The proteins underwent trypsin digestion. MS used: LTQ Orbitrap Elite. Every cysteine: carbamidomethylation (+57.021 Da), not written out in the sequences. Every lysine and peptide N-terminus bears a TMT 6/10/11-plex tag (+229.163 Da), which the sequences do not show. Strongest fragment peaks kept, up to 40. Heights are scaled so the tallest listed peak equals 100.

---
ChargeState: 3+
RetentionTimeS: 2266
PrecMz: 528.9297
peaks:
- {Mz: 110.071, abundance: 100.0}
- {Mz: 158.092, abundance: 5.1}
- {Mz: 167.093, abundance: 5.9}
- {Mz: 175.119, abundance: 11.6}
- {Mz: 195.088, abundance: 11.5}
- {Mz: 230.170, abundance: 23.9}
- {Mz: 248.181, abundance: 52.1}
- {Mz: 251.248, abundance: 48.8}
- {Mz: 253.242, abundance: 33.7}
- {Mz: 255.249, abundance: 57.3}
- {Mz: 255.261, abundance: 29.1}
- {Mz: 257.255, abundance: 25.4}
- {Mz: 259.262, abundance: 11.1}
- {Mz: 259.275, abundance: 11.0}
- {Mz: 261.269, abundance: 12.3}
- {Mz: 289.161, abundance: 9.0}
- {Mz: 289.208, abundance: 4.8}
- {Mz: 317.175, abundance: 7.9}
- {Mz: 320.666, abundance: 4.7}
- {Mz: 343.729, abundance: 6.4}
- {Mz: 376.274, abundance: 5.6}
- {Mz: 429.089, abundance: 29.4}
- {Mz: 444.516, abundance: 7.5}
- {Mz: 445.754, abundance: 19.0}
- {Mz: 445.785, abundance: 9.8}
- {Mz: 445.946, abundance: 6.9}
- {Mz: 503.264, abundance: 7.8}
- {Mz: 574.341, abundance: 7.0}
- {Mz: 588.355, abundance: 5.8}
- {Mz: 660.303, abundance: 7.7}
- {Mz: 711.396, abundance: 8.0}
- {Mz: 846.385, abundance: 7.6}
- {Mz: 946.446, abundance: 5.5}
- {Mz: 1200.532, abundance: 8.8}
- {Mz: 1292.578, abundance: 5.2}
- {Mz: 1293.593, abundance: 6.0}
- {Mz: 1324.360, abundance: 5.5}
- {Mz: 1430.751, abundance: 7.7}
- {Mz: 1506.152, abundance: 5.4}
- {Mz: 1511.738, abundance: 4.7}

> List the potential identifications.
- HGESVWNQENR | 0.99

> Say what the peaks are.
110.071 (imm(H)), 158.092 (y1-NH3), 175.119 (y1), 230.170 (cleaved tag), 289.161 (y2), 320.666 (b4^2), 660.303 (y5), 846.385 (y6), 1200.532 (y10-H2O)

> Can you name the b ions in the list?
b4.

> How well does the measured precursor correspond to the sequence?
The calculated m/z comes out at 528.9287, for an error of +1.8 ppm.

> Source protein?
Phosphoglycerate mutase (A0A3Q2FZI5), residues 11 to 21.